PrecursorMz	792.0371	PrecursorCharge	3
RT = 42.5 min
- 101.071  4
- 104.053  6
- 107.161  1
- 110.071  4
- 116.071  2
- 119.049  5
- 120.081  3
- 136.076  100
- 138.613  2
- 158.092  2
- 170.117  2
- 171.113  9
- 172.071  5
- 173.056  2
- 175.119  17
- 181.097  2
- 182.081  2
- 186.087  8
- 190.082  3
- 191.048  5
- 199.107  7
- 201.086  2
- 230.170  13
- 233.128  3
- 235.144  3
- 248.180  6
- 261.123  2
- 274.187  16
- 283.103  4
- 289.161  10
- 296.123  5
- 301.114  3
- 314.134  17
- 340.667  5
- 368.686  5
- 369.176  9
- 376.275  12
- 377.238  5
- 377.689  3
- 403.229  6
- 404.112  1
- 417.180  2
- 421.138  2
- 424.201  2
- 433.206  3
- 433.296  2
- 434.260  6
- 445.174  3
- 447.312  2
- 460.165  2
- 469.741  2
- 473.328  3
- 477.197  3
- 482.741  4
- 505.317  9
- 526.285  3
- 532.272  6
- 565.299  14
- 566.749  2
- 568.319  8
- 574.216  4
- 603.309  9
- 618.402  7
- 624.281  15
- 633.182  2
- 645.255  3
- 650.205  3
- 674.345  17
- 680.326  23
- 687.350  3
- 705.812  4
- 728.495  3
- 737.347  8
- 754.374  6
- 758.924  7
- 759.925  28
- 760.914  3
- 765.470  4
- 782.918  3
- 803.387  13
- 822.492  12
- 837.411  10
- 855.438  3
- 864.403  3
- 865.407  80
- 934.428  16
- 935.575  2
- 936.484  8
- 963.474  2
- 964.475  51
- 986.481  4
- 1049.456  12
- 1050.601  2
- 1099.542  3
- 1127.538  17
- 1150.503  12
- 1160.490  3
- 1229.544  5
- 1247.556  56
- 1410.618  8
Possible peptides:
- (+229.16)-FGMDGQVYPTDMEAAEEVR: 99%
Formula: C99[13C]4H157N24[15N]O35S2 | Calculated mass: 2373.0820 Da | Precursor error: +3.1 ppm | Share of listed intensity explained: 73% | Bond coverage: 18 of 18 | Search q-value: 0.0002 | Neutral mass: 2373.089 Da | Order not shown by the fragments: none
Explained peaks: 101.071: Imm-Q, 104.053: Imm-M, 120.081: Imm-F, 136.076: Imm-Y, 158.092: y1-17, 171.113: int PT-28, 173.056: int DG, 175.119: y1, 181.097: int PT-18, 186.087: int GQ, 199.107: int PT, 201.086: int EA, 230.170: cleaved tag, 233.128: int YP-28, 261.123: int YP, 274.187: y2, 296.123: int PTD-18, 301.114: int DGQ, 314.134: int PTD, 377.238: b1, 403.229: y3, 434.260: b2, 445.174: int PTDM, 477.197: int YPTD, 532.272: y4, 565.299: b3, 566.749: y10-18^2, 574.216: int PTDME, 603.309: y5, 624.281: y11^2, 645.255: int PTDMEA, 674.345: y6, 680.326: b4, 705.812: y12^2, 737.347: b5, 803.387: y7, 837.411: a6, 865.407: b6, 934.428: y8, 936.484: a7, 964.475: b7, 1049.456: y9, 1099.542: a8, 1127.538: b8, 1150.503: y10, 1229.544: y11-18, 1247.556: y11, 1410.618: y12

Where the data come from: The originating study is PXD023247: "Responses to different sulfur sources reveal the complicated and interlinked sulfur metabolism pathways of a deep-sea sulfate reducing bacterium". Sample source (organism): Oceanidesulfovibrio marinus. Proteins were proteolysed with trypsin. Run on Q Exactive Plus, fragmented with HCD.